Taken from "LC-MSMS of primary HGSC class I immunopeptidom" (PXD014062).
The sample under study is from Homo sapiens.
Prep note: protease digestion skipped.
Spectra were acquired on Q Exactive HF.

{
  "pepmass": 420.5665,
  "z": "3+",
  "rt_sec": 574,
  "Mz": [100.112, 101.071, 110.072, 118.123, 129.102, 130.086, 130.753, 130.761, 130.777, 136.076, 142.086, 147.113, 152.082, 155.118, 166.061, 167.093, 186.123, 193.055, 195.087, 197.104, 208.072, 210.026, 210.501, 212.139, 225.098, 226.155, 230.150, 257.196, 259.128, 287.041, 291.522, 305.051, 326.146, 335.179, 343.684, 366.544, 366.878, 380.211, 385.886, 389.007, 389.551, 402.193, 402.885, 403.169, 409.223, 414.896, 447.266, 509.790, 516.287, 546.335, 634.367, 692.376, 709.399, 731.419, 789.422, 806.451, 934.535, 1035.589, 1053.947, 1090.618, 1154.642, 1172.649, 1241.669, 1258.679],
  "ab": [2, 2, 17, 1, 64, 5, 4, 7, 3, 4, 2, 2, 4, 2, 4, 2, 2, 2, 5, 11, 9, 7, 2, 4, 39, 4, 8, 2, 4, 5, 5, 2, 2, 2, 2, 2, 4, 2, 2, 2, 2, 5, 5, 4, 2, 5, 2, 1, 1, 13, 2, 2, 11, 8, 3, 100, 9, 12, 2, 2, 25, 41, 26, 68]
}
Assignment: SHTKPYVRSKG (0.99)
Formula: C55H90N18O16; Error: -0.4 ppm; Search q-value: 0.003; Protein match: Large ribosomal subunit protein eL18 (RPL18, Q07020); Organism: Homo sapiens; Measured neutral mass: 1258.678 Da; Order not shown by the fragments: R8-G11
Peak identities: y4 = 447.27, y5 = 546.34, y6 = 709.40, y7 = 806.45, y8 = 934.54, y9 = 1035.59, y10 = 1172.65, b2 = 225.10, b3 = 326.15, y2-18 = 186.12, y6-17 = 692.38, y7-17 = 789.42, y9-17(2+) = 509.79, y10-18 = 1154.64, a2 = 197.10, precursor-17(3+) = 414.90, int(TK-18) = 212.14, int(KP) = 226.16, int(TK) = 230.15, int(PYVRSK) = 731.42, immonium H = 110.07, immonium Y = 136.08